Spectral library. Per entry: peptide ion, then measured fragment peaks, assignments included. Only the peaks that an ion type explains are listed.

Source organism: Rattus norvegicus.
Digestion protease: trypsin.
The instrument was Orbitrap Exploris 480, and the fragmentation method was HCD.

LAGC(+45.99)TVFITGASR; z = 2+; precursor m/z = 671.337
120.081 999 imm(F)
157.133 170 a2
175.119 153 y1
185.128 149 b2
242.151 91 b3
491.258 141 y5
604.344 154 y6
751.410 496 y7
850.479 165 y8
951.532 181 y9
1157.542 282 y11
1228.593 89 y12
Posterior probability: 99%

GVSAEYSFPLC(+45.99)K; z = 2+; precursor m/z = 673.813
120.080 378 imm(F)
129.102 999 a2
136.076 210 imm(Y)
157.097 382 b2
226.118 269 b3-18
244.130 175 b3
288.119 188 int(SAE)
296.109 285 y2
297.157 187 b4-18
506.245 904 y4
653.319 217 y5
740.346 442 y6
903.410 700 y7
1032.447 500 y8
1190.512 393 y10
Posterior probability: 99%

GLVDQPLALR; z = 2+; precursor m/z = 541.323
143.118 550 a2
171.113 412 b2
175.119 121 y1
183.150 48 int(PL-28)
187.107 38 int(VD-28)
211.145 35 int(PL)
215.102 89 int(VD)
226.119 72 int(QP)
244.094 54 int(DQ)
270.181 119 b3
285.192 33 y5^2+
288.204 55 y2
343.161 65 int(VDQ)
359.240 70 y3
385.209 56 b4
472.326 43 y4
513.265 26 b5
569.377 999 y5
680.411 114 y6-17
697.435 356 y6
795.437 62 y7-17
812.462 878 y7
911.530 320 y8
Posterior probability: 99%

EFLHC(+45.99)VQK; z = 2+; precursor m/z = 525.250
110.071 570 imm(H)
120.080 202 imm(F)
129.102 929 y1-18
130.086 437 y1-17
147.113 593 y1
249.123 917 a2
251.151 98 int(LH)
257.161 130 y2-18
258.144 241 y2-17
259.108 197 b2-18
275.172 121 y2
277.118 435 b2
287.064 101 int(HC(+45.99))
330.652 396 y5^2+
374.241 158 y3
386.132 118 int(HC(+45.99)V)
387.194 343 y6^2+
400.149 111 int(LHC(+45.99))
460.729 148 y7^2+
509.249 308 b4-18
514.191 132 int(HC(+45.99)VQ)
516.243 999 p-18^2+
523.237 499 y4
527.263 119 b4
643.273 88 y5-17
658.246 400 b5-18
660.296 807 y5
676.264 154 b5
757.312 384 b6-18
773.378 499 y6
775.328 295 b6
885.378 138 b7-18
886.371 143 b7-17
903.390 139 b7
Posterior probability: 99%

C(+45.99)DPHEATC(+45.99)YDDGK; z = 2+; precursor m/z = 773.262
110.071 70 imm(H)
129.102 134 y1-18
130.086 62 y1-17
136.076 22 imm(Y)
147.113 111 y1
186.124 33 y2-18
204.134 247 y2
207.124 67 int(PH-28)
235.119 360 int(PH)
265.031 21 b2
267.108 38 int(HE)
319.161 144 y3
364.162 84 int(PHE)
434.187 56 y4
435.198 55 int(PHEA)
471.148 64 a4
499.143 71 b4
583.716 24 y10-18^2+
592.721 355 y10^2+
597.254 46 y5
628.185 81 b5
632.242 129 y11-18^2+
641.247 999 y11^2+
699.223 40 b6
746.248 67 y6
800.266 20 b7
847.294 106 y7
918.332 240 y8
1029.363 69 y9-18
1047.375 373 y9
1184.434 101 y10
1227.362 22 b10
1281.480 29 y11
Posterior probability: 99%